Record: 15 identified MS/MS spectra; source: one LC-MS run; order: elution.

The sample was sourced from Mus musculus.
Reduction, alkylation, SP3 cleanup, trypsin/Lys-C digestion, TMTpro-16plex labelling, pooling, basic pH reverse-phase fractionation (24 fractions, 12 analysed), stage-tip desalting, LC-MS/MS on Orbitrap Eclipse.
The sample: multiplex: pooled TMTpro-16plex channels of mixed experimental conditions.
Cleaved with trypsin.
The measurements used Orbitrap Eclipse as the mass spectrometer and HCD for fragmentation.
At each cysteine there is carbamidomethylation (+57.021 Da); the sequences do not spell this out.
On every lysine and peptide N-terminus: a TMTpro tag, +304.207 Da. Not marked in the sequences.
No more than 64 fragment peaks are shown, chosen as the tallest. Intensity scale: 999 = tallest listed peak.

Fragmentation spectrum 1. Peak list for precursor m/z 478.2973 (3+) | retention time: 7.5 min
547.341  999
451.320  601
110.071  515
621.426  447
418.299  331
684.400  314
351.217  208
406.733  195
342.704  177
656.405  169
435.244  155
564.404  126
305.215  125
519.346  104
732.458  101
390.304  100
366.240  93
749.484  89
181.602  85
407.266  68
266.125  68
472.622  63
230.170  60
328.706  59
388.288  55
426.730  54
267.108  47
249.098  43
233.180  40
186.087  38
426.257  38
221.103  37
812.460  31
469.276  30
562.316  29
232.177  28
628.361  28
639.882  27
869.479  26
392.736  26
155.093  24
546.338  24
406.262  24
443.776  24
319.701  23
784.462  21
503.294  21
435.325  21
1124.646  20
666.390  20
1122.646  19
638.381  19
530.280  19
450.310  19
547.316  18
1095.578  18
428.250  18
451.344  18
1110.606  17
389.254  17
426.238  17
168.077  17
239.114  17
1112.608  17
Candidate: LEHQGIK
Reliability: 0.99
Alternative assignments: n/a
Chemical formula: C52[13C]14H111N13[15N]4O17 | Calculated mass: 1431.8695 Da | Explained intensity: 80% | Source protein: Vacuolar protein sorting-associated protein 26B (Vps26b, Q8C0E2)
Assignments:
451.320	y1
564.404	y2
621.426	y3
749.484	y4
443.776	y5 2+
418.299	b1
547.341	b2
684.400	b3
342.704	b3 2+
812.460	b4
406.733	b4 2+
869.479	b5
435.244	b5 2+
732.458	y4-NH3
666.390	b3-H2O
426.238	b5-H2O 2+
426.730	b5-NH3 2+
390.304	a1
519.346	a2
656.405	a3
784.462	a4
472.622	p-NH3 3+
186.087	internal QG
239.114	internal EH-CO
249.098	internal EH-H2O
266.125	internal HQ
267.108	internal EH
110.071	immonium H
305.215	intact tag

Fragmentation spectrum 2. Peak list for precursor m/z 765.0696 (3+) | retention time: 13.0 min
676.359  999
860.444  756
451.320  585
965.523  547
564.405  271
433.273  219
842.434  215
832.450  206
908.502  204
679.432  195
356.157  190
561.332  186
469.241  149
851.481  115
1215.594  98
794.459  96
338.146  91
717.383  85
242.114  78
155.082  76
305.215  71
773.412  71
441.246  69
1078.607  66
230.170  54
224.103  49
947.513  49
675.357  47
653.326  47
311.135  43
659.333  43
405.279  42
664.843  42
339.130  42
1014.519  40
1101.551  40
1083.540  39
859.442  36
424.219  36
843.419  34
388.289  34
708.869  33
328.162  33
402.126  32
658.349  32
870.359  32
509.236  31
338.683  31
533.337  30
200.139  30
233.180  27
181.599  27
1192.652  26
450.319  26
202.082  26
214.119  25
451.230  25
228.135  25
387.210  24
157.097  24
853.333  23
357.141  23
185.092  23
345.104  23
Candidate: QQDPSPGSNLGGGDDLK
Reliability: 0.99
Alternative assignments: n/a
Chemical formula: C84[13C]14H159N23[15N]4O35 | Calculated mass: 2292.1843 Da | Explained intensity: 87% | Source protein: Core-binding factor subunit beta (Cbfb, Q08024)
Assignments:
451.320	y1
564.405	y2
679.432	y3
794.459	y4
851.481	y5
908.502	y6
965.523	y7
1078.607	y8
1192.652	y9
717.383	y12 2+
433.273	b1
561.332	b2
676.359	b3
773.412	b4
860.444	b5
1014.519	b7
1101.551	b8
1215.594	b9
947.513	y7-H2O
708.869	y12-NH3 2+
658.349	b3-H2O
659.333	b3-NH3
842.434	b5-H2O
843.419	b5-NH3
1083.540	b8-H2O
405.279	a1
533.337	a2
832.450	a5
155.082	internal PG
157.097	internal PS-CO
185.092	internal PS
200.139	internal NL-CO
202.082	internal SN
224.103	internal SPG-H2O
228.135	internal NL
242.114	internal SPG
345.104	internal GGDD
356.157	internal PGSN
469.241	internal PGSNL
305.215	intact tag

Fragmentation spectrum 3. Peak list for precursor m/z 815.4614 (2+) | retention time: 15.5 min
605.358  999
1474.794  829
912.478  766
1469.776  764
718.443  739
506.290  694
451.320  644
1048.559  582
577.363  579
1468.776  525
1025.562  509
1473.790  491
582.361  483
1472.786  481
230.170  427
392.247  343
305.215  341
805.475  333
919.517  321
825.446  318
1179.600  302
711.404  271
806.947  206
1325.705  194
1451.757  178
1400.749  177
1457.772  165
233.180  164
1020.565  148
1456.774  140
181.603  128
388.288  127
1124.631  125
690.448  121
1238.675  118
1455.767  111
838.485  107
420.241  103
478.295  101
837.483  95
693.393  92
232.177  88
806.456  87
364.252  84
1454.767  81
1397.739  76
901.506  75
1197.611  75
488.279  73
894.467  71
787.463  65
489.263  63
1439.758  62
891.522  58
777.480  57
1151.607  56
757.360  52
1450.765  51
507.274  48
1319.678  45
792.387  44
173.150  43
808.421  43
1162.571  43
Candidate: SNVLSNEMK
Reliability: 0.99
Alternative assignments: n/a
Chemical formula: C57[13C]14H122N14[15N]4O22S | Calculated mass: 1628.9053 Da | Explained intensity: 63% | Source protein: Structural maintenance of chromosomes protein 4 (Smc4, Q8CG47)
Assignments:
451.320	y1
582.361	y2
711.404	y3
825.446	y4
912.478	y5
1025.562	y6
1124.631	y7
1238.675	y8
392.247	b1
506.290	b2
605.358	b3
718.443	b4
805.475	b5
919.517	b6
1048.559	b7
1179.600	b8
693.393	y3-H2O
808.421	y4-NH3
894.467	y5-H2O
488.279	b2-H2O
489.263	b2-NH3
787.463	b5-H2O
901.506	b6-H2O
1162.571	b8-NH3
364.252	a1
478.295	a2
577.363	a3
690.448	a4
777.480	a5
891.522	a6
1020.565	a7
1151.607	a8
806.456	p-H2O 2+
806.947	p-NH3 2+
305.215	intact tag

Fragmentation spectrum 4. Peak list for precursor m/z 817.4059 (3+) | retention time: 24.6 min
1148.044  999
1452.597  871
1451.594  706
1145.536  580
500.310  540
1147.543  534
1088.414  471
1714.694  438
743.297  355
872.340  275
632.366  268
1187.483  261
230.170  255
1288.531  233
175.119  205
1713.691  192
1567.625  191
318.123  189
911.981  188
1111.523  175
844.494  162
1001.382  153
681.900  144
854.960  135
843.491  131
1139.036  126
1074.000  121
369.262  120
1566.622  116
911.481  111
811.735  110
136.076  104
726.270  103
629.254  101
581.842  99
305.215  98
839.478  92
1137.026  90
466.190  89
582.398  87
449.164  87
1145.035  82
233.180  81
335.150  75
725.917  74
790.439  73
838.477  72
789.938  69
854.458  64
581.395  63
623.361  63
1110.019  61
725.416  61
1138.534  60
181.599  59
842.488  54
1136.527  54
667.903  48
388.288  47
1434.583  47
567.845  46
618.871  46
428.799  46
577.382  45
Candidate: KFDYTVSEENYMCR
Reliability: 0.99
Alternative assignments: n/a
Chemical formula: C95[13C]14H166N22[15N]4O33S2 | Calculated mass: 2449.1903 Da | Explained intensity: 59% | Source protein: Glucosamine 6-phosphate N-acetyltransferase (Gnpnat1, Q9JK38)
Assignments:
175.119	y1
335.150	y2
466.190	y3
629.254	y4
743.297	y5
872.340	y6
1001.382	y7
1088.414	y8
1187.483	y9
1288.531	y10
1451.594	y11
1566.622	y12
1713.691	y13
369.262	b1 2+
500.310	b3 2+
581.842	b4 2+
632.366	b5 2+
681.900	b6 2+
725.416	b7 2+
789.938	b8 2+
854.458	b9 2+
911.481	b10 2+
318.123	y2-NH3
449.164	y3-NH3
726.270	y5-NH3
623.361	b5-H2O 2+
811.735	p-NH3 3+
136.076	immonium Y
305.215	intact tag
725.917	b7 2+ M+1
790.439	b8 2+ M+1
911.981	b10 2+ M+1
1452.597	y11 M+1
1567.625	y12 M+1

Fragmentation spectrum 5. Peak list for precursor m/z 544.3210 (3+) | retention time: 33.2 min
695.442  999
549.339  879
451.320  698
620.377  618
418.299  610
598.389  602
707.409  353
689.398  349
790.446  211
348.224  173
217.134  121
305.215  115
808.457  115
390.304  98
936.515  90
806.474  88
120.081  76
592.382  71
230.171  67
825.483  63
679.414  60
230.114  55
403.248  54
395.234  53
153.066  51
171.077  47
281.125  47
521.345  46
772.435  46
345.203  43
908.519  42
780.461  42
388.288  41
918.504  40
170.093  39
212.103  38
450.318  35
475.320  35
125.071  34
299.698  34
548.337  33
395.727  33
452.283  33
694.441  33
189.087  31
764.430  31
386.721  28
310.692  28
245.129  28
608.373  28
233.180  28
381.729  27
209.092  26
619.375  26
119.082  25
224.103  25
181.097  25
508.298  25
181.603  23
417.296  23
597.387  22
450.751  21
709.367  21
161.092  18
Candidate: LMASTQPFK
Reliability: 0.99
Alternative assignments: n/a
Chemical formula: C62[13C]14H125N13[15N]4O19S | Calculated mass: 1629.9409 Da | Explained intensity: 85% | Source protein: Poly(A)-specific ribonuclease PARN (Parn, Q8VDG3)
Assignments:
451.320	y1
598.389	y2
299.698	y2 2+
695.442	y3
348.224	y3 2+
418.299	b1
549.339	b2
620.377	b3
707.409	b4
808.457	b5
936.515	b6
806.474	y4-NH3
689.398	b4-H2O
790.446	b5-H2O
918.504	b6-H2O
390.304	a1
521.345	a2
592.382	a3
679.414	a4
780.461	a5
908.519	a6
161.092	internal ST-CO
171.077	internal ST-H2O
189.087	internal ST
212.103	internal TQ-H2O
217.134	internal PF-CO
230.114	internal TQ
245.129	internal PF
120.081	immonium F
305.215	intact tag

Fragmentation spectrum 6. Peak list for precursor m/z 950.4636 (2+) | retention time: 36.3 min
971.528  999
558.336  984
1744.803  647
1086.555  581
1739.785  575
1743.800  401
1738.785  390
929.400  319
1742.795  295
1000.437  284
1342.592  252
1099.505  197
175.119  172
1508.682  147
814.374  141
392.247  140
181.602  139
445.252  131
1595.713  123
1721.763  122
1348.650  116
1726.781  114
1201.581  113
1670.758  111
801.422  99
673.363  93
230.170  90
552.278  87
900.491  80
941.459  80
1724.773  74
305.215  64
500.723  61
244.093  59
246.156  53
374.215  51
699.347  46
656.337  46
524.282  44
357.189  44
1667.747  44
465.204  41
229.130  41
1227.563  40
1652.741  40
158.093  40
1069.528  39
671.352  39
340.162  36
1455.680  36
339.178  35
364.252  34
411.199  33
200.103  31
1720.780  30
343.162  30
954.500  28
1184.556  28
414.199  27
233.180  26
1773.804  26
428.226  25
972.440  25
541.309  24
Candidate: SCFDDAVQDIAQAR
Reliability: 0.99
Alternative assignments: n/a
Chemical formula: C73[13C]7H127N21[15N]2O28S | Calculated mass: 1898.9117 Da | Explained intensity: 63% | Source protein: Kelch domain-containing protein 4 (Klhdc4, Q921I2)
Assignments:
175.119	y1
246.156	y2
374.215	y3
445.252	y4
558.336	y5
673.363	y6
801.422	y7
900.491	y8
971.528	y9
1086.555	y10
1201.581	y11
1348.650	y12
1508.682	y13
392.247	b1
552.278	b2
699.347	b3
814.374	b4
929.400	b5
1000.437	b6
1099.505	b7
1227.563	b8
1342.592	b9
1455.680	b10
158.093	y1-NH3
229.130	y2-NH3
357.189	y3-NH3
428.226	y4-NH3
541.309	y5-NH3
656.337	y6-NH3
954.500	y9-NH3
1069.528	y10-NH3
1184.556	y11-NH3
364.252	a1
524.282	a2
671.352	a3
972.440	a6
941.459	p-H2O 2+
200.103	internal AQ
244.093	internal QD
343.162	internal VQD
414.199	internal DAVQ
305.215	intact tag

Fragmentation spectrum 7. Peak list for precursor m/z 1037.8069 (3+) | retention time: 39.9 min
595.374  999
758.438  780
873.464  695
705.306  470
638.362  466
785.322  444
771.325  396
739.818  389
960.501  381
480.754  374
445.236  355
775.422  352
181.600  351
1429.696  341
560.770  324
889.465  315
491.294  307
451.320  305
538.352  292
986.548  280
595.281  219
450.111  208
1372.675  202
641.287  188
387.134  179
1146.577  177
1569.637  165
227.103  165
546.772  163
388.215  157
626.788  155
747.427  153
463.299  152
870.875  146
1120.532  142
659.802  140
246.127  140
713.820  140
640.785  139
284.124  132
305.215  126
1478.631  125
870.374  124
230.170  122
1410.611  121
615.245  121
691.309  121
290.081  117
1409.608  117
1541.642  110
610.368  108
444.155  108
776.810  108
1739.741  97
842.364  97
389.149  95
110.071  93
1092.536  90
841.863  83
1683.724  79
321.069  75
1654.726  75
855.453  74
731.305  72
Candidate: WFHNACCECIGPECIDYGSK
Reliability: 0.99
Alternative assignments: n/a
Chemical formula: C122[13C]14H201N31[15N]4O40S4 | Calculated mass: 3110.4004 Da | Explained intensity: 81% | Source protein: Twisted gastrulation protein homolog 1 (Twsg1, Q9EP52)
Assignments:
451.320	y1
538.352	y2
595.374	y3
758.438	y4
873.464	y5
986.548	y6
1146.577	y7
1372.675	y9
1429.696	y10
491.294	b1
638.362	b2
775.422	b3
388.215	b3 2+
889.465	b4
445.236	b4 2+
960.501	b5
480.754	b5 2+
1120.532	b6
560.770	b6 2+
640.785	b7 2+
1409.608	b8
705.306	b8 2+
1569.637	b9
785.322	b9 2+
841.863	b10 2+
1739.741	b11
870.374	b11 2+
855.453	y5-H2O
776.810	b9-NH3 2+
463.299	a1
610.368	a2
747.427	a3
1092.536	a6
1541.642	a9
227.103	internal PE
284.124	internal GPE
290.081	internal CE
321.069	internal CC
387.134	internal PEC
389.149	internal CID
444.155	internal GPEC
450.111	internal CCE
615.245	internal PECID
110.071	immonium H
305.215	intact tag
641.287	b7 2+ M+1
842.364	b10 2+ M+1
870.875	b11 2+ M+1
1410.611	b8 M+1

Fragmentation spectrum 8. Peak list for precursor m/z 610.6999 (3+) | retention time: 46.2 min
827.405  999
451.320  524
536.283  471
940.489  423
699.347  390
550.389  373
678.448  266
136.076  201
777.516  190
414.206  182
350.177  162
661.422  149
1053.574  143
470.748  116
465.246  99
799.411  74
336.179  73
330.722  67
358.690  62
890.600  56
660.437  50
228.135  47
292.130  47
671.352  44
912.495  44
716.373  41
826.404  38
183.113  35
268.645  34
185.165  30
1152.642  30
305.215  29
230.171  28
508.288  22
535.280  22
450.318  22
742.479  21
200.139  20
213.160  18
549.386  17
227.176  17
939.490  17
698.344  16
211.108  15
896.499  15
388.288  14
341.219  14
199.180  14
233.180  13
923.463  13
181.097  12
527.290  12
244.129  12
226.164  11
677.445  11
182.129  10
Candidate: CAYQILVQVK
Reliability: 0.99
Alternative assignments: n/a
Chemical formula: C71[13C]14H142N16[15N]4O21S | Calculated mass: 1829.0730 Da | Explained intensity: 82% | Source protein: Serine/threonine-protein phosphatase 5 (Ppp5c, Q60676)
Assignments:
451.320	y1
226.164	y1 2+
550.389	y2
678.448	y3
777.516	y4
890.600	y5
465.246	b1
536.283	b2
699.347	b3
827.405	b4
940.489	b5
1053.574	b6
1152.642	b7
660.437	y3-H2O
661.422	y3-NH3
923.463	b5-NH3
508.288	a2
671.352	a3
799.411	a4
912.495	a5
185.165	internal LV-CO
199.180	internal IL-CO
200.139	internal VQ-CO
213.160	internal LV
227.176	internal IL
228.135	internal VQ
292.130	internal YQ
341.219	internal LVQ
136.076	immonium Y
305.215	intact tag

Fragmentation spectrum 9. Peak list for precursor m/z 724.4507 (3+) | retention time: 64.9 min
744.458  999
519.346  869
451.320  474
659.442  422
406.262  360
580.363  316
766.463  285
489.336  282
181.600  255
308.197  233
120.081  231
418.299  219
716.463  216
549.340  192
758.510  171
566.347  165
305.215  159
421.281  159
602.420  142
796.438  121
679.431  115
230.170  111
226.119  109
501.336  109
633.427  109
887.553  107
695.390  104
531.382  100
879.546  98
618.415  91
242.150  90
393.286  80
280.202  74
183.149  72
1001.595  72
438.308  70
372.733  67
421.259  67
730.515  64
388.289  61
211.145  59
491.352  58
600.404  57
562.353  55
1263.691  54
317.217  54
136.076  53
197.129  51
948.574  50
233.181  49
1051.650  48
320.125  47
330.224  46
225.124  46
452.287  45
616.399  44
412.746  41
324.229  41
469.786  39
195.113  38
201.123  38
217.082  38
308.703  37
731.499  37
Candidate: TIPQPPILQLSVEK
Reliability: 0.99
Alternative assignments: n/a
Chemical formula: C88[13C]14H173N19[15N]4O27 | Calculated mass: 2170.3222 Da | Explained intensity: 58% | Source protein: Protein transport protein Sec24A (Sec24a, Q3U2P1)
Assignments:
451.320	y1
580.363	y2
679.431	y3
766.463	y4
879.546	y5
406.262	b1
519.346	b2
616.399	b3
744.458	b4
1051.650	b7
562.353	y2-H2O
501.336	b2-H2O
491.352	a2
716.463	a4
183.149	internal IP-CO
195.113	internal PP
201.123	internal LS
211.145	internal IP
226.119	internal PQ
242.150	internal LQ
308.197	internal PPI
324.229	internal PIL
421.281	internal PPIL
452.287	internal PILQ
549.340	internal PPILQ
305.215	intact tag

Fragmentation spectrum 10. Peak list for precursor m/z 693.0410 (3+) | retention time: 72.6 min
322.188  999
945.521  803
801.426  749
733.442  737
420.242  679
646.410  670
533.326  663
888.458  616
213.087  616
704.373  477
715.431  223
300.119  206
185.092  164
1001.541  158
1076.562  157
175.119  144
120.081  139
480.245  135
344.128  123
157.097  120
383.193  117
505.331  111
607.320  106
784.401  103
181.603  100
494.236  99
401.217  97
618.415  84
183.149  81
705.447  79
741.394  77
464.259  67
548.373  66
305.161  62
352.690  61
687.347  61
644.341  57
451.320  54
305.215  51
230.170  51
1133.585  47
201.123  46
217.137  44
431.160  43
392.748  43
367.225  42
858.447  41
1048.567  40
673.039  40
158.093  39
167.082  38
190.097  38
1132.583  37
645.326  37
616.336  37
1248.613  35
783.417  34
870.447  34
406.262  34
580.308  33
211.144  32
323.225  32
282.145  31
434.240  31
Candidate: DILSPDMISPPLGDFR
Reliability: 0.99
Alternative assignments: n/a
Chemical formula: C87[13C]7H150N20[15N]2O28S | Calculated mass: 2076.0886 Da | Explained intensity: 91% | Source protein: Cdc42 effector protein 3 (Cdc42ep3, Q9CQC5)
Assignments:
175.119	y1
322.188	y2
494.236	y4
607.320	y5
704.373	y6
352.690	y6 2+
801.426	y7
401.217	y7 2+
888.458	y8
1001.541	y9
1132.583	y10
420.242	b1
533.326	b2
646.410	b3
733.442	b4
945.521	b6
1076.562	b7
158.093	y1-NH3
305.161	y2-NH3
687.347	y6-NH3
783.417	y7-H2O
784.401	y7-NH3
870.447	y8-H2O
715.431	b4-H2O
505.331	a2
618.415	a3
705.447	a4
1048.567	a7
157.097	internal SP-CO
167.082	internal SP-H2O
183.149	internal PL-CO
185.092	internal SP
201.123	internal LS
211.144	internal PL
213.087	internal PD
282.145	internal SPP
300.119	internal SPD
344.128	internal PDM
383.193	internal PLGD
431.160	internal SPDM
480.245	internal PPLGD
120.081	immonium F
305.215	intact tag
1133.585	y10 M+1

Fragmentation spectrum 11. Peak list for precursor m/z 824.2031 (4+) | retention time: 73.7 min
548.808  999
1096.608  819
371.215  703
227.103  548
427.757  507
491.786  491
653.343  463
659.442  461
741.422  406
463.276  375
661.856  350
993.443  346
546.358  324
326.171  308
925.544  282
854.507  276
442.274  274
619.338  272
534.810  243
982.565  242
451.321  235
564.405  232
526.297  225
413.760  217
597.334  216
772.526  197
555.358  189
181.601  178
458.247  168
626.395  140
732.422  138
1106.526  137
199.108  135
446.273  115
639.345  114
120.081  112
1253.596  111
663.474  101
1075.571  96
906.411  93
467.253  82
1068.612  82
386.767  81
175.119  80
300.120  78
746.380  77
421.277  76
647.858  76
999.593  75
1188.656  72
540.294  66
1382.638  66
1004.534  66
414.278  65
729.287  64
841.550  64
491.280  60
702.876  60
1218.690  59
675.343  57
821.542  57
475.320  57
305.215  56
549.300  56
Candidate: GEQINSAALPEMENQVAVSSLSAVIK
Reliability: 0.90
Alternative assignments: n/a
Chemical formula: C130[13C]14H243N33[15N]4O47S | Calculated mass: 3292.7834 Da | Explained intensity: 10% | Source protein: DNA mismatch repair protein Msh2 (Msh2, P43247)
Assignments:
451.321	y1
564.405	y2
663.474	y3
821.542	y5
491.280	b2
619.338	b3
732.422	b4
1004.534	b7
1075.571	b8
1188.656	b9
305.215	intact tag
Probable second peptide in the scan: GLAILSETEFLSCANDASIR/3 at m/z 824.43, with y1 175.119, y4 446.273, b2 475.320, b3 546.358, b4 659.442, y6 675.343, y7 746.380, b5 772.526, y8 906.411, y9 993.443, y10 1106.526, b9 1218.690, y11 1253.596, y12 1382.638

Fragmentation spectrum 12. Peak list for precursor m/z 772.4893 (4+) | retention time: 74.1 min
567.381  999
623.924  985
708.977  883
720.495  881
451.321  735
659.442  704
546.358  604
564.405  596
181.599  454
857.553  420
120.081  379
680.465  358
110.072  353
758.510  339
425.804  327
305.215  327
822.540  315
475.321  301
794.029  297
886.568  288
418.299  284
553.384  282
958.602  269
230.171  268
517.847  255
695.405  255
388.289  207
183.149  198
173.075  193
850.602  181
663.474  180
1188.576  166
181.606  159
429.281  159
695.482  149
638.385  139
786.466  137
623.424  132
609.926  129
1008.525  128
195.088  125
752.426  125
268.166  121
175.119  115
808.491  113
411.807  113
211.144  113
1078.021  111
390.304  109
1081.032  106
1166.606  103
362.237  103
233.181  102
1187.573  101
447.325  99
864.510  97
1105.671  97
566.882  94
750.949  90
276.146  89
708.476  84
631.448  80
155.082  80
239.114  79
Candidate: LKPSVIIGVAGAGPLFTHGVIK
Reliability: 0.99
Alternative assignments: n/a
Chemical formula: C127[13C]21H247N29[15N]6O34 | Calculated mass: 3085.9201 Da | Explained intensity: 66% | Source protein: NAD-dependent malic enzyme, mitochondrial (Me2, Q99KE1)
Assignments:
451.321	y1
564.405	y2
663.474	y3
720.495	y4
857.553	y5
429.281	y5 2+
958.602	y6
1105.671	y7
750.949	y12 2+
786.466	y13 2+
864.510	y15 2+
418.299	b1
850.602	b2
425.804	b2 2+
517.847	b4 2+
567.381	b5 2+
623.924	b6 2+
680.465	b7 2+
708.977	b8 2+
758.510	b9 2+
794.029	b10 2+
822.540	b11 2+
886.568	b13 2+
390.304	a1
155.082	internal GP
183.149	internal PL-CO
195.088	internal HG
211.144	internal PL
239.114	internal TH
268.166	internal GPL
110.072	immonium H
120.081	immonium F
305.215	intact tag

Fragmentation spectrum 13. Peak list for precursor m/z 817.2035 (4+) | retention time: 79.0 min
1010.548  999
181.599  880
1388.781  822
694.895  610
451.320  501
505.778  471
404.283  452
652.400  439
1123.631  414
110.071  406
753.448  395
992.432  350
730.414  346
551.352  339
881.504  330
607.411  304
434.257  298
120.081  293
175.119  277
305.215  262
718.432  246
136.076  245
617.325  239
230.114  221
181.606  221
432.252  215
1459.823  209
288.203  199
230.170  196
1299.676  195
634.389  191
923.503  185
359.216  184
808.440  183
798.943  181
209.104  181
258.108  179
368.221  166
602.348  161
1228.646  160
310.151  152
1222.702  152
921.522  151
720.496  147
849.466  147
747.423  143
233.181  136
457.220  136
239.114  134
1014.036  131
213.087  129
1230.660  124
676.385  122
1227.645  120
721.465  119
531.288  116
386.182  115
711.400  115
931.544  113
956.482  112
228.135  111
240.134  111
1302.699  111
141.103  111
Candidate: VFTTQELVQAFTHAPAALEADRGGK
Reliability: 0.99
Alternative assignments: n/a
Chemical formula: C134[13C]14H235N35[15N]4O43 | Calculated mass: 3264.7752 Da | Explained intensity: 56% | Source protein: Activator of 90 kDa heat shock protein ATPase homolog 1 (Ahsa1, Q8BK64)
Assignments:
451.320	y1
721.465	y4
1388.781	y11
694.895	y11 2+
1459.823	y12
730.414	y12 2+
798.943	y13 2+
849.466	y14 2+
404.283	b1
551.352	b2
652.400	b3
753.448	b4
881.504	b5
1010.548	b6
1123.631	b7
1222.702	b8
1014.036	y17-NH3 2+
634.389	b3-H2O
209.104	internal HA
228.135	internal VQ
230.114	internal TQ
239.114	internal TH
240.134	internal APA
258.108	internal QE
310.151	internal THA
386.182	internal FTH
457.220	internal AFTH
110.071	immonium H
120.081	immonium F
305.215	intact tag

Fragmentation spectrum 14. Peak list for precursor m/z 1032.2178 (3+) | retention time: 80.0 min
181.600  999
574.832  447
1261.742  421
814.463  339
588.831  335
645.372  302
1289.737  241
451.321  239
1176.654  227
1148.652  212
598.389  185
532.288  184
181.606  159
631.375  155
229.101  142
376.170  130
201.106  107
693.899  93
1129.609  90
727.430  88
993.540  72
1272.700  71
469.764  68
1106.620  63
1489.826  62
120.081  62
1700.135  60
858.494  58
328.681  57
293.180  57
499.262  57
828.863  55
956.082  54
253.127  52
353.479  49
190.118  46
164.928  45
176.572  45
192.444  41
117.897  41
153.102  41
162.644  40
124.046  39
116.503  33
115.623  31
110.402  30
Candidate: RFPTCPLIPMFVDSDTVSEFK
Reliability: 0.90
Alternative assignments: n/a
Chemical formula: C129[13C]14H222N28[15N]4O39S2 | Calculated mass: 3093.6164 Da | Explained intensity: 50% | Source protein: SEC14-like protein 1 (Sec14l1, A8Y5H7)
Assignments:
451.321	y1
598.389	y2
727.430	y3
814.463	y4
1129.609	y7
532.288	b6 2+
1176.654	b7
588.831	b7 2+
1289.737	b8
645.372	b8 2+
693.899	b9 2+
1272.700	b8-NH3
1148.652	a7
1261.742	a8
376.170	internal PMF
120.081	immonium F

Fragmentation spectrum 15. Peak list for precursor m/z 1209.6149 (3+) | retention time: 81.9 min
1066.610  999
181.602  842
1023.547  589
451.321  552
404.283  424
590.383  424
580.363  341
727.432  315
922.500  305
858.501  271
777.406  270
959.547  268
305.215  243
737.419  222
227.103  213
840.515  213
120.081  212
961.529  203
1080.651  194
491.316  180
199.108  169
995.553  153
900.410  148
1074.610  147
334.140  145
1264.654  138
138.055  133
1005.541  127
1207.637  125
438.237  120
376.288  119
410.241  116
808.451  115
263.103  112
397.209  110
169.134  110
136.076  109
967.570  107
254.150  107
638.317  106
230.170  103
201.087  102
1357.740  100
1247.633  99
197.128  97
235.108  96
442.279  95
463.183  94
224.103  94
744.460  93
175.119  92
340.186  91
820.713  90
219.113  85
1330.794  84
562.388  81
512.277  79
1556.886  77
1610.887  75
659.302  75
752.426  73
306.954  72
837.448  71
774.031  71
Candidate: VSVM(ox)ANTPSGPVEAFDFAEYQPELFEK
Reliability: 0.99
Alternative assignments: n/a
Chemical formula: C153[13C]14H250N32[15N]4O51S | Calculated mass: 3625.8147 Da | Explained intensity: 72% | Source protein: Collagen alpha-3(VI) chain (Col6a3, E9PWQ3)
Assignments:
451.321	y1
580.363	y2
727.432	y3
840.515	y4
1066.610	y6
1357.740	y8
404.283	b1
491.316	b2
590.383	b3
737.419	b4
808.451	b5
922.500	b6
1023.547	b7
1207.637	b9
1264.654	b10
744.460	b5-CH4SO
858.501	b6-CH4SO
959.547	b7-CH4SO
1005.541	b7-H2O
1247.633	b10-NH3
376.288	a1
562.388	a3
995.553	a7
169.134	internal PV-CO
197.128	internal PV
199.108	internal TP
201.087	internal EA
219.113	internal AF
227.103	internal PE
235.108	internal FD-CO
254.150	internal GPV
263.103	internal FD
334.140	internal AFD
340.186	internal PEL
397.209	internal PVEA
438.237	internal PSGPV
463.183	internal EAFD
659.302	internal PVEAFD
120.081	immonium F
136.076	immonium Y
305.215	intact tag